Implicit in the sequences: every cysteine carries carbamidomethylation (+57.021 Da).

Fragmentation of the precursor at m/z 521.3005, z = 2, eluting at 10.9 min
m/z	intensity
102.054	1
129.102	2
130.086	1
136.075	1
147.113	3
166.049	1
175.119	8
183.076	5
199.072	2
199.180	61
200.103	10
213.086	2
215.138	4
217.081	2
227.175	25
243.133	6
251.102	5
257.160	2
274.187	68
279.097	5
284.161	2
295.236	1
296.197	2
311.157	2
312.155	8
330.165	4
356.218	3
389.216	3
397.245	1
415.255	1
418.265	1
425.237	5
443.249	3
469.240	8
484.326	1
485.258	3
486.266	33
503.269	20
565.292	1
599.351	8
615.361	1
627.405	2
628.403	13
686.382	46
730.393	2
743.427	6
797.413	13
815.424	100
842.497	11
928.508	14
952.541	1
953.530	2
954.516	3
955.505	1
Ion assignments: {"175.119": "y1 +R", "274.187": "y2 +V", "389.216": "y3 +D", "486.266": "y4 +P", "599.351": "y5 +L", "686.382": "y6 +S", "815.424": "y7 +E", "928.508": "y8 +L", "227.175": "b2 +LL", "356.218": "b3 +E", "443.249": "b4 +S", "257.160": "y2-NH3", "469.240": "y4-NH3", "797.413": "y7-H2O", "425.237": "b4-H2O", "199.180": "a2", "415.255": "a4", "199.072": "internal ES-H2O", "213.086": "internal PD", "215.138": "internal LE-CO", "217.081": "internal ES", "243.133": "internal LE", "312.155": "internal PDV", "330.165": "internal LES", "102.054": "immonium E"}
Assignment: LLESLPDVR (prob. 99%)
Mods: none
Formula: C46H80N12O15
Theoretical neutral mass: 1040.5866 Da
Matched intensity: 79%
Backbone bonds with an ion: 8 of 8
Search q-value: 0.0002
Observed mass: 1040.586 Da
Stretches of unproven order: none

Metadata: The peptides result from digestion with trypsin. Instrument: Orbitrap Fusion Lumos.